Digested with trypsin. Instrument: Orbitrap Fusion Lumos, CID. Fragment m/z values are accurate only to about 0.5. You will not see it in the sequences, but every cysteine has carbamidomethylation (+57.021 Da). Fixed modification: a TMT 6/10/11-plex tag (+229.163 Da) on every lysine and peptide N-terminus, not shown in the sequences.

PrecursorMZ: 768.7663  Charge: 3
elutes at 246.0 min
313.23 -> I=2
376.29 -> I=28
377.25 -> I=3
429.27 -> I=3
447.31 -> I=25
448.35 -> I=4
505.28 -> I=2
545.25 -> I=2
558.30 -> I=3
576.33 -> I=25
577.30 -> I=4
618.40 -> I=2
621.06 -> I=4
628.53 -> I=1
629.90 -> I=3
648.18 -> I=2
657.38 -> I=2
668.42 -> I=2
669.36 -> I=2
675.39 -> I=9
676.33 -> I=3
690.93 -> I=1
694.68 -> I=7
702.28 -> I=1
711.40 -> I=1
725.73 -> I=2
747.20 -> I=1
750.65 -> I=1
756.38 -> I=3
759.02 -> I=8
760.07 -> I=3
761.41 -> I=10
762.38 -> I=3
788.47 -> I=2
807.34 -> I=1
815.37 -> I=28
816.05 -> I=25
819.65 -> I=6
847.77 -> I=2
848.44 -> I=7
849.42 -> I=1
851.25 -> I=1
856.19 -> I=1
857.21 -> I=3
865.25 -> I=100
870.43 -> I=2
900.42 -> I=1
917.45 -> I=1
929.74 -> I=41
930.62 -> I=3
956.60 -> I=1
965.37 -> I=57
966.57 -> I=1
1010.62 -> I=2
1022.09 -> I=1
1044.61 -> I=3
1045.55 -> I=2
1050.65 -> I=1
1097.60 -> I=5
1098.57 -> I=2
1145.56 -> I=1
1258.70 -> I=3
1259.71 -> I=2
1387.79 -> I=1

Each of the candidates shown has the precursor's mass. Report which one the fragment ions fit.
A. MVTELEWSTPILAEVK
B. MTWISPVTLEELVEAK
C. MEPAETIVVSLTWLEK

B

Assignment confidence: 99%
Identified fragments: 376.29 [y1]; 377.25 [y1 isotope]; 429.27 [y2-H2O]; 447.31 [y2]; 448.35 [y2 isotope]; 558.30 [y3-H2O]; 576.33 [y3]; 577.30 [y3 isotope]; 621.06 [b9-H2O++]; 629.90 [b9++]; 675.39 [y4]; 676.33 [y4 isotope]; 759.02 [b11++]; 761.41 [b4]; 762.38 [b4 isotope]; 815.37 [b12++]; 848.44 [b5]; 849.42 [b5 isotope]; 865.25 [b13++]; 929.74 [b14++]; 965.37 [b15++]; 1044.61 [b7]; 1045.55 [b7 isotope]; 1258.70 [b9]; 1259.71 [b9 isotope]